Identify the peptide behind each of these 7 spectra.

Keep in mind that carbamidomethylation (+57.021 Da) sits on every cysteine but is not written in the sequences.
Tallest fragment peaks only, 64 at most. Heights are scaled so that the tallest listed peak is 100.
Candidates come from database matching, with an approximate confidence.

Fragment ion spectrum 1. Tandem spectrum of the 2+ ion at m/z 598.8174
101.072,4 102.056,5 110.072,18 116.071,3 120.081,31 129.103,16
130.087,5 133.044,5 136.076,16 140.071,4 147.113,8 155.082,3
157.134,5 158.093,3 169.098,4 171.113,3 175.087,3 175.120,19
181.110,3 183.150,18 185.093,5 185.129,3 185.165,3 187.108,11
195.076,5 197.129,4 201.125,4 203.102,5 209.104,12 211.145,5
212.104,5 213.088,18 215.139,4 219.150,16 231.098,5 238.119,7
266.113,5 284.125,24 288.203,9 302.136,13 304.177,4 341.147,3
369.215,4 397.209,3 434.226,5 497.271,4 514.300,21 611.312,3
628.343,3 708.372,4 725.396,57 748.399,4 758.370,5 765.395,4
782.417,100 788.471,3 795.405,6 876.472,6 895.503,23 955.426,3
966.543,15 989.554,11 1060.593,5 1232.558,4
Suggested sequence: ETALGPNPELR, firm, 99%
Monoisotopic mass: 1195.6197 Da | Explained intensity: 57% | Bonds covered: 8 of 10 | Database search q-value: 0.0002 | Organism: Trypanosoma brucei | Precursor neutral mass: 1195.620 Da | Residues whose order the peaks leave open: E1-T2, P8-E9
Identified fragments: 175.12 is y1; 288.20 is y2; 514.30 is y4; 628.34 is y5; 725.40 is y6; 782.42 is y7; 895.50 is y8; 966.54 is y9; 231.10 is b2; 302.14 is b3; 158.09 is y1-NH3; 497.27 is y4-NH3; 611.31 is y5-NH3; 708.37 is y6-NH3; 765.40 is y7-NH3; 213.09 is b2-H2O; 284.13 is b3-H2O; 397.21 is b4-H2O; 102.06 is a1; 203.10 is a2; 155.08 is internal-GP; 157.13 is internal-AL-CO; 171.11 is internal-LG; 185.13 is internal-AL; 212.10 is internal-PN; 341.15 is internal-NPE

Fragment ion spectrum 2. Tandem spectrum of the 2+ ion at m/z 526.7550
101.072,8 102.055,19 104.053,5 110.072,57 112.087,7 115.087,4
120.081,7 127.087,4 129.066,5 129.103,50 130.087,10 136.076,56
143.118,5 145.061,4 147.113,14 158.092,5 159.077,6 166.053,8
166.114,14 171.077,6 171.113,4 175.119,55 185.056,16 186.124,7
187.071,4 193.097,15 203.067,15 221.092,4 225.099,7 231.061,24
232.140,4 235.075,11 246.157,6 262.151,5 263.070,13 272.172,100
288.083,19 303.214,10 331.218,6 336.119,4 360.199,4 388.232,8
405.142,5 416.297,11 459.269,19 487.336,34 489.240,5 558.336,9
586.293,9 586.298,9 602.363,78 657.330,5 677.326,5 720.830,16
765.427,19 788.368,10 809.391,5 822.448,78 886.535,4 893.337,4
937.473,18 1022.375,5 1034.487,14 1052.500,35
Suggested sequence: DDGYDAIKR, firm, 99%
Monoisotopic mass: 1051.4934 Da | Explained intensity: 48% | Bonds covered: 8 of 8 | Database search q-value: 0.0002 | Precursor neutral mass: 1051.495 Da | Residues whose order the peaks leave open: none
Identified fragments: 175.12 is y1; 303.21 is y2; 416.30 is y3; 487.34 is y4; 602.36 is y5; 765.43 is y6; 822.45 is y7; 937.47 is y8; 231.06 is b2; 288.08 is b3; 158.09 is y1-NH3; 203.07 is a2; 1052.50 is p; 159.08 is internal-DA-CO; 187.07 is internal-DA; 193.10 is internal-GY-CO; 221.09 is internal-GY; 336.12 is internal-DGY; 112.09 is imm R-NH3; 136.08 is imm Y

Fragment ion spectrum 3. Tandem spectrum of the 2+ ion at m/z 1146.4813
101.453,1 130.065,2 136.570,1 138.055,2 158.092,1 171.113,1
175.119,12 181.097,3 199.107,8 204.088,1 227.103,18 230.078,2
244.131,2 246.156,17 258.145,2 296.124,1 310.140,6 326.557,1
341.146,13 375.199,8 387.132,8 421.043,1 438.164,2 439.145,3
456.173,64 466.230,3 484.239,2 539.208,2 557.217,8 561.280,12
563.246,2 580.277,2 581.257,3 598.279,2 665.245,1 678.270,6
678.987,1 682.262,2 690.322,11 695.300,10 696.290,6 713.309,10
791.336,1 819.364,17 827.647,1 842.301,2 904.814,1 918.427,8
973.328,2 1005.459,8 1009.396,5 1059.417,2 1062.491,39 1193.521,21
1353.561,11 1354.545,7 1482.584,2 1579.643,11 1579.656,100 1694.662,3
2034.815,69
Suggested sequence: VGTPENDPECMGSVEEWEAR, firm, 99%
Monoisotopic mass: 2290.9471 Da | Explained intensity: 88% | Bonds covered: 16 of 19 | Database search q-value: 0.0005 | Organism: Trypanosoma brucei | Precursor neutral mass: 2290.948 Da | Residues whose order the peaks leave open: V1-T3, P4-E5
Identified fragments: 175.12 is y1; 246.16 is y2; 375.20 is y3; 561.28 is y4; 690.32 is y5; 819.36 is y6; 918.43 is y7; 1005.46 is y8; 1062.49 is y9; 1193.52 is y10; 1353.56 is y11; 1482.58 is y12; 1579.66 is y13; 1694.66 is y14; 2034.82 is y17; 258.15 is b3; 484.24 is b5; 598.28 is b6; 713.31 is b7; 158.09 is y1-NH3; 1009.40 is y17-NH3^2; 1059.42 is y18-H2O^2; 466.23 is b5-H2O; 580.28 is b6-H2O; 581.26 is b6-NH3; 695.30 is b7-H2O; 696.29 is b7-NH3; 171.11 is internal-TP-CO; 181.10 is internal-TP-H2O; 199.11 is internal-TP; 227.10 is internal-PE; 230.08 is internal-ND; 244.13 is internal-GSV; 341.15 is internal-PEN; 387.13 is internal-PEC; 456.17 is internal-PEND

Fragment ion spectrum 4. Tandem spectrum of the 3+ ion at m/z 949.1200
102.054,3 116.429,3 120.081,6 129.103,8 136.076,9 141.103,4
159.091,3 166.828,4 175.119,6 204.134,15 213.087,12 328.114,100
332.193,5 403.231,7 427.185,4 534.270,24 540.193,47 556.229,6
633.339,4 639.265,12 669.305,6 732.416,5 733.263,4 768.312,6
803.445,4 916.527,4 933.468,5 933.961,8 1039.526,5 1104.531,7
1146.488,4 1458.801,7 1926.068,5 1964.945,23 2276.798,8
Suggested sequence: [-17.0265]-QTPDDVEIVEGEFDDKEIAVVMAQGK, firm, 99%
Monoisotopic mass: 2844.3375 Da | Explained intensity: 80% | Bonds covered: 13 of 25 | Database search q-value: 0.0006 | Organism: Trypanosoma brucei | Precursor neutral mass: 2844.338 Da | Residues whose order the peaks leave open: Q1-T2, P3-D5, V9-E17, G25-K26
Identified fragments: 204.13 is y2; 332.19 is y3; 403.23 is y4; 534.27 is y5; 633.34 is y6; 732.42 is y7; 803.45 is y8; 916.53 is y9; 1964.95 is y18; 1039.53 is y19^2; 213.09 is b2; 540.19 is b5; 639.27 is b6; 768.31 is b7; 129.10 is y1-H2O; 328.11 is internal-PDD; 427.19 is internal-PDDV; 556.23 is internal-PDDVE; 669.31 is internal-PDDVEI; 102.05 is imm E; 120.08 is imm F

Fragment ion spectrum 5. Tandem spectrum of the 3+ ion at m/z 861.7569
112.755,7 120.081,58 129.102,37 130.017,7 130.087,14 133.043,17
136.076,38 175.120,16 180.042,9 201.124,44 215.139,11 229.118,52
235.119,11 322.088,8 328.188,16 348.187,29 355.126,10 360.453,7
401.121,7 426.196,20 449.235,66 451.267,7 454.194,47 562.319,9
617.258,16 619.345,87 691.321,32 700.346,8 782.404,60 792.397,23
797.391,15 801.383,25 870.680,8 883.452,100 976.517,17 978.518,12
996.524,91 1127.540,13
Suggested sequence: DLVPHVFDGFNSCVLTYGLTGSGK, good, 90%
Monoisotopic mass: 2582.2475 Da | Explained intensity: 63% | Bonds covered: 8 of 23 | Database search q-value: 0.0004 | Organism: Trypanosoma brucei | Precursor neutral mass: 2582.249 Da | Residues whose order the peaks leave open: D1-L2, P4-L15, G21-K24
Identified fragments: 348.19 is y4; 449.24 is y5; 562.32 is y6; 619.35 is y7; 782.40 is y8; 883.45 is y9; 229.12 is b2; 328.19 is b3; 129.10 is y1-H2O; 130.09 is y1-NH3; 978.52 is y10-H2O; 201.12 is a2; 215.14 is internal-LT; 235.12 is internal-PH; 120.08 is imm F; 133.04 is imm C(cam); 136.08 is imm Y

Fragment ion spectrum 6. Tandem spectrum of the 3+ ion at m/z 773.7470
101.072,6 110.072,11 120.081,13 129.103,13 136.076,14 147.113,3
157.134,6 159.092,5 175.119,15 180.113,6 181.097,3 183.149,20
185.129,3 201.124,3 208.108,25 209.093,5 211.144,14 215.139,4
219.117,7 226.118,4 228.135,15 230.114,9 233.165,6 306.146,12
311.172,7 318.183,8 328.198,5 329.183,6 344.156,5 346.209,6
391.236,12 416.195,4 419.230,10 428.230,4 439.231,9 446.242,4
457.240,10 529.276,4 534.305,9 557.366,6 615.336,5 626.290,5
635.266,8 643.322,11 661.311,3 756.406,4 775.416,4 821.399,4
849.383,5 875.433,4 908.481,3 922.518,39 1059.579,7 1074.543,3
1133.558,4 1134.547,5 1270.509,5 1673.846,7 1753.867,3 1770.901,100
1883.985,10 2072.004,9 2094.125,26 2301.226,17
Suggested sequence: QPPLLPWEEGLHPYKPVYR, firm, 99%
Monoisotopic mass: 2318.2212 Da | Explained intensity: 55% | Bonds covered: 8 of 18 | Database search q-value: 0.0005 | Organism: Trypanosoma brucei | Precursor neutral mass: 2318.219 Da | Residues whose order the peaks leave open: Q1-P2, P3-L4, W7-L11, P13-K15, P16-Y18
Identified fragments: 175.12 is y1; 534.31 is y4; 922.52 is y7; 1059.58 is y8; 1673.85 is y13; 1770.90 is y14; 1883.99 is y15; 2094.13 is y17; 226.12 is b2; 1753.87 is y14-NH3; 208.11 is b2-H2O; 209.09 is b2-NH3; 306.15 is b3-NH3; 419.23 is b4-NH3; 101.07 is a1; 183.15 is internal-PL-CO; 211.14 is internal-PL; 110.07 is imm H; 136.08 is imm Y; 159.09 is imm W

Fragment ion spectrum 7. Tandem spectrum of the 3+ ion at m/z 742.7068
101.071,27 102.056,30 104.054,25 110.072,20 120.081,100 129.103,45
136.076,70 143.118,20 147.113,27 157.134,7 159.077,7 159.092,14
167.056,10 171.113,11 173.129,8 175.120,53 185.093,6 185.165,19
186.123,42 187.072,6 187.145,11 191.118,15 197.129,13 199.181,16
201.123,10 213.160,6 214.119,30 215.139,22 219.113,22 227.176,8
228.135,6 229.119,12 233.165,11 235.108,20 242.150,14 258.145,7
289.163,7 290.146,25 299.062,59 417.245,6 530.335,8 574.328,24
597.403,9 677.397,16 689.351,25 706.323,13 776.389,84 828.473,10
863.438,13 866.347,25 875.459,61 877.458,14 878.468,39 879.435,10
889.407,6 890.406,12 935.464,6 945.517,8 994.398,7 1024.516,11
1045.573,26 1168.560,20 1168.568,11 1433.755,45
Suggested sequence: NVESFGTLTTMGIVSDATLGGR, good, 90%
Monoisotopic mass: 2225.0998 Da | Explained intensity: 37% | Bonds covered: 8 of 21 | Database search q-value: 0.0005 | Organism: Trypanosoma brucei | Precursor neutral mass: 2225.099 Da | Residues whose order the peaks leave open: N1-V2, E3-M11, G12-I13, A17-L19
Identified fragments: 175.12 is y1; 289.16 is y3; 574.33 is y6; 689.35 is y7; 776.39 is y8; 875.46 is y9; 1045.57 is y11; 214.12 is b2; 186.12 is a2; 228.14 is internal-LGG; 102.06 is imm E; 104.05 is imm M; 120.08 is imm F

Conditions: Organism: Trypanosoma brucei. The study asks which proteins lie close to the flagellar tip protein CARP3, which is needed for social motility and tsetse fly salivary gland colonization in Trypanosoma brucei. Proteolysis was carried out with trypsin. Acquisition instrument: Q Exactive. Peaks come from MaxQuant's processed lists, in which most multiply charged fragments are given as 1+.